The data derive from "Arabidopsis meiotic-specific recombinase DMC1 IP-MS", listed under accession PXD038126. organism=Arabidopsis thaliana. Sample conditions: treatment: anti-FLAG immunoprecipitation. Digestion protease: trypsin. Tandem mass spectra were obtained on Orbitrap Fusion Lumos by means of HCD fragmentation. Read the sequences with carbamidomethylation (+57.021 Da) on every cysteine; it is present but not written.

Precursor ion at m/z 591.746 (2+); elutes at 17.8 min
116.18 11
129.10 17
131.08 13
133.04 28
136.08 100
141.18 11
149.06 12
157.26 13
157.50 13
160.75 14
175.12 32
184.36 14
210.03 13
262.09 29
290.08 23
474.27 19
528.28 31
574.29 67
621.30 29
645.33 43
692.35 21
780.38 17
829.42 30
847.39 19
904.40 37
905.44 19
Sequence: CENSAM(ox)LGER (secure)
Mods: oxidation on M6; Monoisotopic mass: 1181.4805 Da; Explained intensity: 31%; Bonds covered: 5 of 9; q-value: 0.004; Neutral mass: 1181.477 Da; Order not shown by the fragments: C1-E2, N3-S4, L7-E9
Fragment annotation: 175.12 = y_1, 829.42 = y_8-CH4SO, 262.09 = a_2, 621.30 = y_5, 133.04 = a_1, 290.08 = b_2, 692.35 = y_6, 474.27 = y_4